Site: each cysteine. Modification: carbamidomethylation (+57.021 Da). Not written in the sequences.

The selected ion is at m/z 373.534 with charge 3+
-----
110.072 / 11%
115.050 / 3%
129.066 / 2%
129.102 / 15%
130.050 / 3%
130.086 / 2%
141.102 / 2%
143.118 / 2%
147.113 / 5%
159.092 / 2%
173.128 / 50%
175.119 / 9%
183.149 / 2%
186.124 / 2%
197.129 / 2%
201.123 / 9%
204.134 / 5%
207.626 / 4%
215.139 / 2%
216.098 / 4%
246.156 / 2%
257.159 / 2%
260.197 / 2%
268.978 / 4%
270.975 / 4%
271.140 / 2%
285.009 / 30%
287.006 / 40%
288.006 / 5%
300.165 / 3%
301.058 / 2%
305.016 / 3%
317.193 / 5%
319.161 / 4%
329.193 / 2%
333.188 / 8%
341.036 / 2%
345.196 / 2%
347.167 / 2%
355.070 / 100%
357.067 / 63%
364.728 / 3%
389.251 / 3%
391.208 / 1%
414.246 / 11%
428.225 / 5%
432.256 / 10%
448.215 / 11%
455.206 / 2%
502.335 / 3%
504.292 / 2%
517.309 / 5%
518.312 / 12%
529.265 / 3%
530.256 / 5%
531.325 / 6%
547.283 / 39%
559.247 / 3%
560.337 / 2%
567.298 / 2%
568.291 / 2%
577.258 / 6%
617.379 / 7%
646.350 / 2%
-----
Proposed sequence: HM(ox)AVLHPAAR
Certainty: 90%
Close rivals: none
Molecular formula: C48H79N17O12S
Calculated monoisotopic mass: 1117.5815 Da
Explained intensity: 9%
Protein: T-complex protein 1 subunit delta (A0A0F7SVP9)
Measured neutral mass: 1117.580 Da
Annotation: 110.072 [H immonium], 175.119 [y1], 207.626 [y4²⁺], 246.156 [y2], 300.165 [y3-NH3], 317.193 [y3], 391.208 [b4-CH4SO], 414.246 [y4], 455.206 [b4], 504.292 [b5-CH4SO], 568.291 [b5]

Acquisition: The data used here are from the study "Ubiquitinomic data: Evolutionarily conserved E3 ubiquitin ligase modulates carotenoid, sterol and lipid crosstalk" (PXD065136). Biological source: Phaffia rhodozyma. Conditions of this sample: strain: CBS 6938; material: cells; time: 12 h culture; extract: K-ε-GG ubiquitin remnant peptide enrichment. The proteins had been digested by trypsin. Mass spectrometer: Q Exactive HF-X. Fragmentation method: HCD.